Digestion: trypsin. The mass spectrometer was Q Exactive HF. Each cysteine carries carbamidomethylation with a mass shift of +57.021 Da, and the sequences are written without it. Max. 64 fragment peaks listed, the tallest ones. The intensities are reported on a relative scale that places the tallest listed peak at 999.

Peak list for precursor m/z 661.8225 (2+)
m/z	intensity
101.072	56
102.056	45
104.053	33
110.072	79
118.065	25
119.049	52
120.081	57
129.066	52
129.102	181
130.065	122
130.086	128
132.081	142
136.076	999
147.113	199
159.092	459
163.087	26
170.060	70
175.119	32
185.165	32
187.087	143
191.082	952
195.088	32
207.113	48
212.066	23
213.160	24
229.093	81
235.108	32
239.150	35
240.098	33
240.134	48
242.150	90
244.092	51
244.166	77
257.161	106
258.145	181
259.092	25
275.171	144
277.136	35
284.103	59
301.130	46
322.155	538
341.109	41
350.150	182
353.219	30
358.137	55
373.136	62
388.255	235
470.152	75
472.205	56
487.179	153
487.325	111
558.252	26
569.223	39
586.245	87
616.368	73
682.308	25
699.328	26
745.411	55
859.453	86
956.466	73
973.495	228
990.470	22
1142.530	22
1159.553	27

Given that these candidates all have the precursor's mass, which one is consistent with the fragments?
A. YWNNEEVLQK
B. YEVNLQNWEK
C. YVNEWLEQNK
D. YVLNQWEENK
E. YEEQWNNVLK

A fits best.

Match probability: 99%
Identified fragments:
| m/z | ion |
|---|---|
| 136.076 | immonium Y |
| 322.155 | a2 |
| 159.092 | immonium W |
| 388.255 | y3 |
| 973.495 | y8 |
| 147.113 | y1 |
| 350.150 | b2 |
| 129.102 | y1-H2O |
| 258.145 | y2-NH3 |
| 487.179 | int. NNEE |
| 275.171 | y2 |
| 130.086 | y1-NH3 |
| 487.325 | y4 |
| 257.161 | y2-H2O |
| 242.150 | int. LQ |
| 859.453 | y7 |
| 229.093 | int. NN |
| 956.466 | y8-NH3 |
| 616.368 | y5 |
| 373.136 | int. NEE |
| 101.072 | immonium Q |
| 472.205 | int. NEEV |
| 358.137 | int. NNE |
| 745.411 | y6 |
| 244.092 | int. NE |
| 301.130 | int. WN |
| 102.056 | immonium E |
| 185.165 | int. VL-CO |
| 259.092 | int. EE |
| 213.160 | int. VL |